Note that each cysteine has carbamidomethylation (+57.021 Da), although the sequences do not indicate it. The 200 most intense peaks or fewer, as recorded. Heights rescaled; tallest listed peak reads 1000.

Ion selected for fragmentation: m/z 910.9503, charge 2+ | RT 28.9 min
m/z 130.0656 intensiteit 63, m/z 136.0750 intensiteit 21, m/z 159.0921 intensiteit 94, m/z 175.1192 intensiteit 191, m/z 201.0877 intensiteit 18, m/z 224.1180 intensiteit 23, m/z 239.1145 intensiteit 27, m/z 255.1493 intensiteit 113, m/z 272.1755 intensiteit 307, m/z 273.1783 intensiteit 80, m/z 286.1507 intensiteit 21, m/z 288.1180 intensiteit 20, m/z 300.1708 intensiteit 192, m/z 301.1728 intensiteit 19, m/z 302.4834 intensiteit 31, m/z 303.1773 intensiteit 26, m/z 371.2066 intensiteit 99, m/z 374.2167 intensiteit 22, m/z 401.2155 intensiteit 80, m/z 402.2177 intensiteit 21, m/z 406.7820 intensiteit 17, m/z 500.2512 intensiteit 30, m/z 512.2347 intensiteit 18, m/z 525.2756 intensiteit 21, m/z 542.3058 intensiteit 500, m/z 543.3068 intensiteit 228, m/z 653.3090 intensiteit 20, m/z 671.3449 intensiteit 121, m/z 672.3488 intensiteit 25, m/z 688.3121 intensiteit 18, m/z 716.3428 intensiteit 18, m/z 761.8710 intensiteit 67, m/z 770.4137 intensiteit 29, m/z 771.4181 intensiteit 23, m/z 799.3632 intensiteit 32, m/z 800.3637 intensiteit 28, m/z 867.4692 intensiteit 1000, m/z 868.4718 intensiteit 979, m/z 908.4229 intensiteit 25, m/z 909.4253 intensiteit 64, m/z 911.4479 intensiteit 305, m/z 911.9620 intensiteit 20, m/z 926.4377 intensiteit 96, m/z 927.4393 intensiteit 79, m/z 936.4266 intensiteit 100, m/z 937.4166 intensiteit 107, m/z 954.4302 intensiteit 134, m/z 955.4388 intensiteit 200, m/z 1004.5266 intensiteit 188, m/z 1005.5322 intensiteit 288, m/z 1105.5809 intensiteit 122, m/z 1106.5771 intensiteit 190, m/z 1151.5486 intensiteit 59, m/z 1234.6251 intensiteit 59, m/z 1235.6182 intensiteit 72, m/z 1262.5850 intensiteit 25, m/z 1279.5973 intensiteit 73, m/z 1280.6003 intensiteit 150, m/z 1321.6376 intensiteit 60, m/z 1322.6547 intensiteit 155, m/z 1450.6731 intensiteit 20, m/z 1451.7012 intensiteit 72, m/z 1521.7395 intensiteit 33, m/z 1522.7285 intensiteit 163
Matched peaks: 175.12 y1, 303.18 y2, 374.22 y3, 542.31 y5, 671.34 y6, 770.41 y7, 867.47 y8, 1004.53 y9, 1105.58 y10, 1234.63 y11, 1321.64 y12, 1450.67 y13, 1521.74 y14, 300.17 b2, 371.21 b3, 500.25 b4, 954.43 b8, 1279.60 b11, 286.15 y2-NH3, 525.28 y5-NH3, 799.36 b7-H2O, 936.43 b8-H2O, 272.18 a2, 926.44 a8, 201.09 AE internal, 239.11 TH internal, 288.12 AES internal, 159.09 W immonium, 273.18 a2 iso1, 301.17 b2 iso1, 543.31 y5 iso1, 672.35 y6 iso1, 771.42 y7 iso1, 800.36 b7-H2O iso1, 868.47 y8 iso1, 927.44 a8 iso1, 1235.62 y11 iso1
Candidates, best first:
- WLAESETHPVEPAAQR (prob. 0.99)
Elemental formula: C80H121N23O26; Calculated monoisotopic mass: 1819.8853 Da; Intensity explained: 69%; Backbone bonds with an ion: 13 of 15

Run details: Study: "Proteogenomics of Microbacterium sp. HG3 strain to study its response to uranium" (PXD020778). Sample organism: Microbacterium sp. Sample details: strain: HG3. The digesting enzyme was trypsin. For these measurements the instrument was Q Exactive HF.